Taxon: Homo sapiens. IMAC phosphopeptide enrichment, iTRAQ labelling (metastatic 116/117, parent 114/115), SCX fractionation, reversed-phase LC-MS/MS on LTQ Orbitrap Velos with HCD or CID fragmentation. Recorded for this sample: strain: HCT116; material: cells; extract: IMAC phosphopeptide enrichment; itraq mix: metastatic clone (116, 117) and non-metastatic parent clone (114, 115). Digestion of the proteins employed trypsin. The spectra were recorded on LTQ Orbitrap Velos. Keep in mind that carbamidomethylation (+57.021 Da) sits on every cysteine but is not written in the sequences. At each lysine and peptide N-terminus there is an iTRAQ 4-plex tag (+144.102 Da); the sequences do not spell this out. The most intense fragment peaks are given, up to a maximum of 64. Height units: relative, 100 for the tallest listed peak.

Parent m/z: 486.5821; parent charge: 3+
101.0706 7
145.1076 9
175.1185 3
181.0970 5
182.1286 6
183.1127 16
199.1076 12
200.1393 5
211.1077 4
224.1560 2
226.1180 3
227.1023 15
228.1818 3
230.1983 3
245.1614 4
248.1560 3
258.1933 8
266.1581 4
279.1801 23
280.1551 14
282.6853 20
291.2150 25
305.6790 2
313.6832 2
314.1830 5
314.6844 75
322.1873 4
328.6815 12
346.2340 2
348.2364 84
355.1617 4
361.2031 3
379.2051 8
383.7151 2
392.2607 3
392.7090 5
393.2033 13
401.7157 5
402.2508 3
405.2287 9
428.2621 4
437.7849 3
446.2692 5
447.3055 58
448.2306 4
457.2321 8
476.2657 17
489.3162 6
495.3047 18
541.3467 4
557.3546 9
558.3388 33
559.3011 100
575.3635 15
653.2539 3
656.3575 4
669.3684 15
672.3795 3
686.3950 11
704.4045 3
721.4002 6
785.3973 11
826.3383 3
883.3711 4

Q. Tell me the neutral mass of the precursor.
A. Applying (m/z − 1.00728) × 3 yields 1456.724 Da.

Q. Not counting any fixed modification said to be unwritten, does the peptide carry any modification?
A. Yes, the peptide bears oxidation on M2 and phosphorylation on T4.

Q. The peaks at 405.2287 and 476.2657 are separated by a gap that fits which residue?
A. It works out to 71.0370, which fits alanine (A) (residue mass 71.0371).

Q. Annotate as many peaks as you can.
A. 291.2150 y1 +K; 348.2364 y2 +G; 447.3055 y3 +V; 224.1560 y3++; 575.3635 y4 +Q; 704.4045 y5 +E; 258.1933 b1 +I; 405.2287 b2 +M(ox); 476.2657 b3 +A; 883.3711 b6 +T(ph)PE; 557.3546 y4-H2O; 558.3388 y4-NH3; 686.3950 y5-H2O; 559.3011 b4-H3PO4; 656.3575 b5-H3PO4; 785.3973 b6-H3PO4; 230.1983 a1; 199.1076 PE-CO internal; 227.1023 PE internal; 355.1617 PEQ internal; 101.0706 immonium Q; 145.1076 tag ion

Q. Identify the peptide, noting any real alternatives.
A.
1) IM(ox)AT(ph)PEQVGK, 99%

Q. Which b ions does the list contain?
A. b1, b2, b3 and b6.